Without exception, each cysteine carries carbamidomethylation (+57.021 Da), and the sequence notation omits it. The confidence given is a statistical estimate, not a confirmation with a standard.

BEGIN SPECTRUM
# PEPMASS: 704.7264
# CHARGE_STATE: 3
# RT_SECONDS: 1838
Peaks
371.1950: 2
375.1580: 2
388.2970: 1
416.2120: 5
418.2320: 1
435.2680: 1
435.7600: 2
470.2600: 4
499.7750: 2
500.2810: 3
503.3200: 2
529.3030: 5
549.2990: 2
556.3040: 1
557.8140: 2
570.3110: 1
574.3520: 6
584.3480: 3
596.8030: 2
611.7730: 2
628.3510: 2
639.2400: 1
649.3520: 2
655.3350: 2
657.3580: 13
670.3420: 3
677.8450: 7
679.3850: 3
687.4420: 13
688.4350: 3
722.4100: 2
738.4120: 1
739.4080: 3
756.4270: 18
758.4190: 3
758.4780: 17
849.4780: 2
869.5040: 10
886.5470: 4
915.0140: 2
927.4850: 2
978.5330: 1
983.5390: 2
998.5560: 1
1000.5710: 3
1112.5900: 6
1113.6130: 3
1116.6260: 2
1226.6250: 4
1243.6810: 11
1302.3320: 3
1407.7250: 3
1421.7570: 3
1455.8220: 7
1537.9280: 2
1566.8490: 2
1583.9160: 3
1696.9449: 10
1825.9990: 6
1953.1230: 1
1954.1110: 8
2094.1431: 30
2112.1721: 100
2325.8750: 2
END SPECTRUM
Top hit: TGKEIQVIENNQALADKLK
Estimated confidence: secure, 99%
Chemical formula: C91H158N26O31 | Precursor mass error: -0.6 ppm | Bond coverage: 16 of 18 | Source protein: Dipeptidyl-peptidase-4 (SAMN05444388_101522, A0A1M5GQZ5) | Residues: 447-465 | Observed mass: 2111.157 Da | Order not shown by the fragments: T1-G2, K17-L18
Explained peaks:
388.30 y3
503.32 y4
574.35 y5
687.44 y6
758.48 y7
886.55 y8
1000.57 y9
557.81 y10++
1243.68 y11
1455.82 y13
1696.94 y15
1826.00 y16
1954.11 y17
416.21 b4
529.30 b5
657.36 b6
756.43 b7
869.50 b8
998.56 b9
499.78 b9++
1112.59 b10
1226.63 b11
677.85 b12++
983.54 b18++
549.30 y10-NH3++
1566.85 y14-NH3
738.41 b7-H2O
739.41 b7-NH3
1407.73 b13-H2O
2112.17 parent
371.20 internal EIQ
470.26 internal EIQV

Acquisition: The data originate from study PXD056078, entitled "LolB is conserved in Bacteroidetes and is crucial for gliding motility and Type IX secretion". Sample: Flavobacterium johnsoniae. The proteins were cleaved with trypsin. The instrument was timsTOF Pro.